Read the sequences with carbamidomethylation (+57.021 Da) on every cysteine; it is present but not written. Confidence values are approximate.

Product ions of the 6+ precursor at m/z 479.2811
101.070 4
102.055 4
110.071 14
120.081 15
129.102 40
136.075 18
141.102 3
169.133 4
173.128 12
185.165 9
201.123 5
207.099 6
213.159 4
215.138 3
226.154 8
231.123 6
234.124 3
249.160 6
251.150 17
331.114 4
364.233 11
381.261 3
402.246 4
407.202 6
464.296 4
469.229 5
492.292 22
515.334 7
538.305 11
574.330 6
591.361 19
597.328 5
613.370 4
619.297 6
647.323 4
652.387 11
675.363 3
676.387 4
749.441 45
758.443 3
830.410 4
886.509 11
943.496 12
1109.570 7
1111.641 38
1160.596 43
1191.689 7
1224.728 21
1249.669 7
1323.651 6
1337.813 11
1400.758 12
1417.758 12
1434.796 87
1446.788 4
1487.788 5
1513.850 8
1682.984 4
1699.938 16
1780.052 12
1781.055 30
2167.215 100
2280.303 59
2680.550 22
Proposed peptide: LHLQVLSTRNENKLLPKHPHLVRQ 99%
Elemental formula: C128H216N42O33 | Monoisotopic mass: 2869.6515 Da | Error: -3.0 ppm | Bonds covered: 12 of 23 | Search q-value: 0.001 | Residues the ladder does not order: L1-H2, S7-K13, P16-H18, V22-Q24
Marked peaks:
y_3	402.246
y_4	515.334
y_5	652.387
y_6	749.441
y_9	1111.641
y_10	1224.728
y_11	1337.813
y_18	2167.215
y_19	2280.303
b_2	251.150
b_3	364.233
b_4	492.292
b_5	591.361
b_5-NH3	574.330
a_4	464.296
int. LS-CO	173.128
int. VL-CO	185.165
int. LS	201.123
int. VL	213.159
int. PK	226.154
int. PKHPH	597.328
imm Q	101.070
imm E	102.055
imm H	110.071

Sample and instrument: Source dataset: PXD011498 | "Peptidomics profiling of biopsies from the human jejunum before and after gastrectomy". Taxonomy: Homo sapiens. Biopsies were homogenised in 6 M guanidine HCl, proteins were precipitated with 80% acetonitrile, and peptides were cleaned by HLB micro-elution SPE, then reduced and alkylated. Nano/normal-flow LC-MS/MS ran on a Q Exactive Plus with data-dependent acquisition; peptides were identified in Peaks. Recorded for this sample: material: jejunum biopsy tissue; extract: peptides, guanidine HCl homogenate, acetonitrile precipitation, HLB solid phase extraction, reduced and alkylated. Keep in mind that nobody digested this sample with a protease before measuring it.